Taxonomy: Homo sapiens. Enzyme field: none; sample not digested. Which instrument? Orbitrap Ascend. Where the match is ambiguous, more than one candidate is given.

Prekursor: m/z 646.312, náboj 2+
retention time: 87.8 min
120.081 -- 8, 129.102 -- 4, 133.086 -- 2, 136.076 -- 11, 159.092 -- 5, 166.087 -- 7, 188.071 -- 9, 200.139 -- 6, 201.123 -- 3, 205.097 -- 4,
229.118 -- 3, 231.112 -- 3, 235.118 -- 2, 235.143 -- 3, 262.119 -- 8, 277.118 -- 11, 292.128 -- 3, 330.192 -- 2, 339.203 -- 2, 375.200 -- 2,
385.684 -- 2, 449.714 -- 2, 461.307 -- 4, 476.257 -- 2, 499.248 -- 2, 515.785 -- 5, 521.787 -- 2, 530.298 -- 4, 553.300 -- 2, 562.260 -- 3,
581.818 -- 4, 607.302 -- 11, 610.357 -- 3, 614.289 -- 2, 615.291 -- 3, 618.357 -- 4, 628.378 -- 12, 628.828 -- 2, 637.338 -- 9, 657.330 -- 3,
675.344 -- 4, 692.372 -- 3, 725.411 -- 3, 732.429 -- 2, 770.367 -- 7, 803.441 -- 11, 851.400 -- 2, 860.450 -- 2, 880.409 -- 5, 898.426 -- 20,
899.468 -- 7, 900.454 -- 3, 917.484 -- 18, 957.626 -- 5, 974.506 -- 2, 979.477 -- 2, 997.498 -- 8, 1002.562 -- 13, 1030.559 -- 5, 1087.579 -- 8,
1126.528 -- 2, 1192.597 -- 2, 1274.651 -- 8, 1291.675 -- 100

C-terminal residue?
Phenylalanine [F].

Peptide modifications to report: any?
None.

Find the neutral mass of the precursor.
Evaluating 2 × (m/z − 1.00728) gives 1290.609 Da.

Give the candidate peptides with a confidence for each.
1. HPIQMYQVEF | firm

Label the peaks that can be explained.
120.081 is imm F | 136.076 is imm Y | 166.087 is y1 | 235.118 is b2 | 277.118 is y2-18 | 330.192 is b3-18 | 339.203 is PIQ internal | 385.684 is b6^2 | 449.714 is b7^2 | 476.257 is b4 | 499.248 is b8^2 | 607.302 is b5 | 770.367 is b6 | 880.409 is b7-18 | 898.426 is b7 | 979.477 is b8-18 | 997.498 is b8 | 1126.528 is b9
Probable second peptide in the scan: EERFLKNIGW, charge 2, m/z 646.34; its peaks: 205.097 is y1 | 262.119 is y2 | 375.200 is y3 | 562.260 is b4 | 675.344 is b5 | 803.441 is b6 | 917.484 is b7 | 1030.559 is b8